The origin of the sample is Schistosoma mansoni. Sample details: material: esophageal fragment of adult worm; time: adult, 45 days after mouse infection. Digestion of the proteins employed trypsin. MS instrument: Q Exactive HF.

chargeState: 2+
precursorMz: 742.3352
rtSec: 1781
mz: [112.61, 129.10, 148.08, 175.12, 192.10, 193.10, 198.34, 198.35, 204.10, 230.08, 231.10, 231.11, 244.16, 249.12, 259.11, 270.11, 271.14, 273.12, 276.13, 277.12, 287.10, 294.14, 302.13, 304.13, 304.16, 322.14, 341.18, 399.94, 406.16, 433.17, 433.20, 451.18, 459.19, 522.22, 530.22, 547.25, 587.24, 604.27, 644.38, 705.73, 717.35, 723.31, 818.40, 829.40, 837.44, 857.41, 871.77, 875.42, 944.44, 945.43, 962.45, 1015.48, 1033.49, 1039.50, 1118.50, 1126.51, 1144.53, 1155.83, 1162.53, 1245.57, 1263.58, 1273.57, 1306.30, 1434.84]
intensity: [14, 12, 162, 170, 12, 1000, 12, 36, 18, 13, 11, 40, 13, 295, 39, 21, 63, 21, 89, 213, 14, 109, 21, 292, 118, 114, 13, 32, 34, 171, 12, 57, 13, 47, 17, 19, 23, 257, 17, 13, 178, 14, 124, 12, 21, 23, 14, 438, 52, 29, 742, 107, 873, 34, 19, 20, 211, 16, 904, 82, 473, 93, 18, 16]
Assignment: [Carbamidomethyl]-YTEASGTLGNEER 85%
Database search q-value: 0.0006; Neutral mass: 1482.656 Da; Order not fixed by the main ion series: none
Assignments:
175.12  y1
193.10  a1
231.10  int TE
294.14  a2
302.13  int TEA
304.13  b2-H2O
304.16  y2
322.14  b2
433.17  b3-H2O
433.20  y3
451.18  b3
522.22  b4
530.22  y4-NH3
547.25  y4
587.24  y5-NH3
604.27  y5
717.35  y6
818.40  y7
857.41  y8-H2O
875.42  y8
944.44  y9-H2O
945.43  y9-NH3
962.45  y9
1015.48  y10-H2O
1033.49  y10
1144.53  y11-H2O
1162.53  y11
1245.57  y12-H2O
1263.58  y12